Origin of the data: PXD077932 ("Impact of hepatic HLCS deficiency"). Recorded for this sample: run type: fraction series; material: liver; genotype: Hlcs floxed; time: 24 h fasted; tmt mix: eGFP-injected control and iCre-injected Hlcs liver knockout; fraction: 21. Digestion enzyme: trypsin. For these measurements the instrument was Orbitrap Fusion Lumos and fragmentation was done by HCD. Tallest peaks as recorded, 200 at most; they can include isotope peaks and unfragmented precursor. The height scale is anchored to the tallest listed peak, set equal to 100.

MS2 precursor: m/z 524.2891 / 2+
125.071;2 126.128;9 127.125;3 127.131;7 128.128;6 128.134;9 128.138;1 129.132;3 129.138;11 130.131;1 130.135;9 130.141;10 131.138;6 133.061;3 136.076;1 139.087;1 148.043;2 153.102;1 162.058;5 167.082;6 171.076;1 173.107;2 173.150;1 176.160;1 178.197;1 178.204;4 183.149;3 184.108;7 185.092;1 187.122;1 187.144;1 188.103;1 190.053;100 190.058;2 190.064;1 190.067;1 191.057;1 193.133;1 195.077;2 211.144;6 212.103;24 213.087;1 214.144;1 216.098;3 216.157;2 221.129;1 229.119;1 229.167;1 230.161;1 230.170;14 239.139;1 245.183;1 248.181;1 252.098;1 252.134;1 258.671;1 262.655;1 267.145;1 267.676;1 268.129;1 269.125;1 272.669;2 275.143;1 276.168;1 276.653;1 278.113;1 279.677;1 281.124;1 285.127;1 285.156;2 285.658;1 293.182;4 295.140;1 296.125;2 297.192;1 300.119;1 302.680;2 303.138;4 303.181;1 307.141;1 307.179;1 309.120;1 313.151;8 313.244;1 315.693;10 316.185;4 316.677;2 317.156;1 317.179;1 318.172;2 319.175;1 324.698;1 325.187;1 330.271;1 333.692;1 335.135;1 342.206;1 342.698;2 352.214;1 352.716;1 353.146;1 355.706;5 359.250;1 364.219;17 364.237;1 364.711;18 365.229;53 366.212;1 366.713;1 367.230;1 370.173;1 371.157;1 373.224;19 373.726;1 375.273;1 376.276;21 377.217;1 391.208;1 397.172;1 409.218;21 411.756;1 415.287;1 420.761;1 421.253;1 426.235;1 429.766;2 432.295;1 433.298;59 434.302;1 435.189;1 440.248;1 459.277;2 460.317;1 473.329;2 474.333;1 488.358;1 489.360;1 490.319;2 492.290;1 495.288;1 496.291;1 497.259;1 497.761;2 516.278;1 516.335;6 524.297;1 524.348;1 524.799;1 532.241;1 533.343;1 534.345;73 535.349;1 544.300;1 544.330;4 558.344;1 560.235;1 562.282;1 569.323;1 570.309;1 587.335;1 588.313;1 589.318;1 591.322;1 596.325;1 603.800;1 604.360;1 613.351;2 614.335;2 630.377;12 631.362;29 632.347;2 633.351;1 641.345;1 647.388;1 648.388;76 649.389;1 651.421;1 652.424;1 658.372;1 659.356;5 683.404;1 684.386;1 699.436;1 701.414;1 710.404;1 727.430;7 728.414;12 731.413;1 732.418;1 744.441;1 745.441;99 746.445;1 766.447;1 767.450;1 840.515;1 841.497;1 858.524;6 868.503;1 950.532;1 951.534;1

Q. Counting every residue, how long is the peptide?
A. It has 7 residues.

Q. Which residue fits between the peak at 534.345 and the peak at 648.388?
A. It works out to 114.043, which fits asparagine (N) (residue mass 114.043).

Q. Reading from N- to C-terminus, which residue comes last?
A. Residue: lysine (K).

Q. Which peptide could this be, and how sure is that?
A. (+42.01)-M(+15.99)LPNTGK(+229.16) - 99%

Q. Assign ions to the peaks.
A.
b1	190.053
y5	745.441
y4	648.388
y3	534.345
y2	433.298
y4-NH3	631.362
internal PN	212.103
y1	376.276
y5^2	373.224
y5-NH3^2	364.711
y5-H2O^2	364.219
cleaved tag	230.170
y4-H2O	630.377
y5-NH3	728.414
reporter	129.138
y4-H2O^2	315.693
reporter	130.141
reporter	130.135
reporter	128.134
reporter	126.128
internal PNT	313.151
y5-H2O	727.430
internal PN-CO	184.108
reporter	127.131
reporter	131.138
y3-H2O	516.335
y6	858.524
reporter	128.128
internal LP	211.144
a1	162.058
b2	303.138
y4-NH3^2	316.185
internal NT	216.098
reporter	127.125
reporter	129.132
internal LP-CO	183.149
y6^2	429.766
y5 isotope	746.445
internal PNT-H2O	295.140
internal LPN	325.187
y6-NH3^2	421.253
internal NT-CO	188.103
y3 isotope	535.349
y6-H2O^2	420.761
a2	275.143
y6-NH3	841.497
internal LPNT	426.235
b2-H2O	285.127
b2-CH4SO	239.139
precursor-CH4SO^2	492.290
y4 isotope	649.389
internal PNTG	370.173
y4^2	324.698
y6-H2O	840.515
y5^2 isotope	373.726
y2 isotope	434.302
y1-NH3	359.250
y2-H2O	415.287
reporter	130.131
reporter	128.138

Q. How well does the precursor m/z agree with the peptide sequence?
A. Error +0.3 ppm vs. calculated m/z 524.2889.